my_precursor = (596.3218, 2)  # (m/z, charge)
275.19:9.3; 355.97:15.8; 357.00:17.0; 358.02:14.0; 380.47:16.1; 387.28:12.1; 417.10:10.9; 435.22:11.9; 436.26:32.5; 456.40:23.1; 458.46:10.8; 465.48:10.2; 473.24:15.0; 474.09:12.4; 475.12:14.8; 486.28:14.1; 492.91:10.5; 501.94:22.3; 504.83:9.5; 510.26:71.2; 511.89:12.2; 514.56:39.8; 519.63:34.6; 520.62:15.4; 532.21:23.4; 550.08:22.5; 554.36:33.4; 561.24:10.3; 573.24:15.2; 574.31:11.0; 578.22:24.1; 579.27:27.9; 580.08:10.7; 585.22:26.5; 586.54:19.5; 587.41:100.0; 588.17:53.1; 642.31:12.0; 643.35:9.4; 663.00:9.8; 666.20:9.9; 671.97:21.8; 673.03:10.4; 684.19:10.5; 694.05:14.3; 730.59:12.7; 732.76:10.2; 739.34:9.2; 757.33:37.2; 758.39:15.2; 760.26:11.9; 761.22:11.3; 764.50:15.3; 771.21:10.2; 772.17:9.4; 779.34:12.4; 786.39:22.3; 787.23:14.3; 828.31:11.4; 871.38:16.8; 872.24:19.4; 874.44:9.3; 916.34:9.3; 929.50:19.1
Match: FDTAN[Deamidated]GVVLVR (prob. 0.95)
Modifications: deamidation on N5; Elemental formula: C53H86N14O17; Error: -0.4 ppm; Measured neutral mass: 1190.629 Da
Annotation: y3 = 387.28, y4 = 486.28, y5 = 585.22, y6 = 642.31, y7 = 757.33, y8 = 828.31, y9 = 929.50, b4 = 435.22, b5 = 550.08, b4-H2O = 417.10, precursor-H2O++ = 587.41, y7 isotope = 758.39

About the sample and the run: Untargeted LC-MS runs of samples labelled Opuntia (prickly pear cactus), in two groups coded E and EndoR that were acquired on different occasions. Digestion enzyme: trypsin. Tandem mass spectra were obtained by CID. Fragment masses are of low resolution, good to about 0.5 m/z.